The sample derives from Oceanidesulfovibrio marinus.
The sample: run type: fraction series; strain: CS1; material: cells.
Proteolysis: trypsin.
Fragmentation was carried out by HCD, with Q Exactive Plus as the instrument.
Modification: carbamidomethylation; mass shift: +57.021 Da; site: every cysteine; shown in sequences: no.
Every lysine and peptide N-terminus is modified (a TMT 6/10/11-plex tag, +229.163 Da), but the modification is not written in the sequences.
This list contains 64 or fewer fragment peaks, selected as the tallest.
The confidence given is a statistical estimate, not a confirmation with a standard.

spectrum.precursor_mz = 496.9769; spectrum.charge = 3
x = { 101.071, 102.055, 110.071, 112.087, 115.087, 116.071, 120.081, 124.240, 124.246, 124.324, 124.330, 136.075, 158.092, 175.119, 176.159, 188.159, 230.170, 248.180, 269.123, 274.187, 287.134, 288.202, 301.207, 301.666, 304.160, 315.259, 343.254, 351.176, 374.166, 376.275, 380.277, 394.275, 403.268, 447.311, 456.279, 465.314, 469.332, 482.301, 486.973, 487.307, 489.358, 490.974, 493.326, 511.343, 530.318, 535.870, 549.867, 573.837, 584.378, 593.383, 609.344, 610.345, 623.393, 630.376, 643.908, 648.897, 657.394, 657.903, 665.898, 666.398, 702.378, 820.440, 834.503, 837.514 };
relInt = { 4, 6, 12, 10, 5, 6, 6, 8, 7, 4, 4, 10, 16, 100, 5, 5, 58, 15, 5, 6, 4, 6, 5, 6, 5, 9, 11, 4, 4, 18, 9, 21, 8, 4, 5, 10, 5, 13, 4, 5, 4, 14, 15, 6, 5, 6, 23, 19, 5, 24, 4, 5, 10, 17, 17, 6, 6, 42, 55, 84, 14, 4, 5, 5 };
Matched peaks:
- y1 +R, 175.119
- y2 +E, 304.160
- y6, 702.378
- y7(2+) +K, 530.318
- y8(2+) +S, 573.837
- b1 +I, 343.254
- b3(2+) +SK, 394.275
- b5(2+) +PT, 493.326
- b6(2+) +L, 549.867
- b7(2+) +S, 593.383
- b8(2+) +E, 657.903
- y1-NH3, 158.092
- y2-NH3, 287.134
- y3-NH3, 374.166
- b7-H2O(2+), 584.378
- b8-H2O(2+), 648.897
- a1, 315.259
- precursor-H2O(3+), 490.974
- Imm-E, 102.055
- Imm-R-NH3, 112.087
- intact tag, 230.170
Rank 1: ISKPTLSER
Chance of being right: 0.99
Chemical formula: C60[13C]8H119N15[15N]2O19 | Mass error: +0.8 ppm | Neutral mass: 1487.909 Da